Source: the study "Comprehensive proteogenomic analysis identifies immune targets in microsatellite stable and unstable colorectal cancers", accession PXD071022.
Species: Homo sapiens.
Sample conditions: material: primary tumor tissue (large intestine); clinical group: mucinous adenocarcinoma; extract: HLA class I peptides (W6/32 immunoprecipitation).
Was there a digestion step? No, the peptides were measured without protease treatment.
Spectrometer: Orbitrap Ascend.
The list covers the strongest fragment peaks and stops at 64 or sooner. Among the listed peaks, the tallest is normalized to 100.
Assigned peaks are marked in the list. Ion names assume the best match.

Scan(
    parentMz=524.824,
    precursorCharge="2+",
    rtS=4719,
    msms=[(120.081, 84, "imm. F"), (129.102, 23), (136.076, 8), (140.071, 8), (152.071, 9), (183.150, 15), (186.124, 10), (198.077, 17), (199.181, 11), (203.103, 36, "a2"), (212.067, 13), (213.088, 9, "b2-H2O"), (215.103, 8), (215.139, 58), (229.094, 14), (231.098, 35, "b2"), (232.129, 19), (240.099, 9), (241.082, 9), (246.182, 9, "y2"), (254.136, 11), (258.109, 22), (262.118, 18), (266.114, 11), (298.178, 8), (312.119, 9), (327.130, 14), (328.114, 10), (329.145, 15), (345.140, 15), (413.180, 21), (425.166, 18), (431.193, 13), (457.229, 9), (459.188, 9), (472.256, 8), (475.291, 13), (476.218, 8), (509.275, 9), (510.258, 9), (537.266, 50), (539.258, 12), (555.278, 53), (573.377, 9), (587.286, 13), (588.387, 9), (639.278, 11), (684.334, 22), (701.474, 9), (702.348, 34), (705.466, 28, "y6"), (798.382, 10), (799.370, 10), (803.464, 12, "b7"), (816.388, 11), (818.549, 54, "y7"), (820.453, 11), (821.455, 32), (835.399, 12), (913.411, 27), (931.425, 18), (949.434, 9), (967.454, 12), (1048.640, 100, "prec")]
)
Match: TEIAKFLKV (prob. 0.90)
Modifications: none
Molecular formula: C50H85N11O13
Monoisotopic mass: 1047.6328 Da
Matched intensity: 30%
Backbone bonds with an ion: 3 of 8
Organism: Homo sapiens
Neutral mass: 1047.633 Da
Order not fixed by the main ion series: T1-E2, A4-L7, K8-V9
Further peaks fit a co-eluting peptide: QESPLFNNV/2 at m/z 524.26, with 232.129: y2, 258.109: b2, 345.140: b3, 555.278: b5, 702.348: b6, 816.388: b7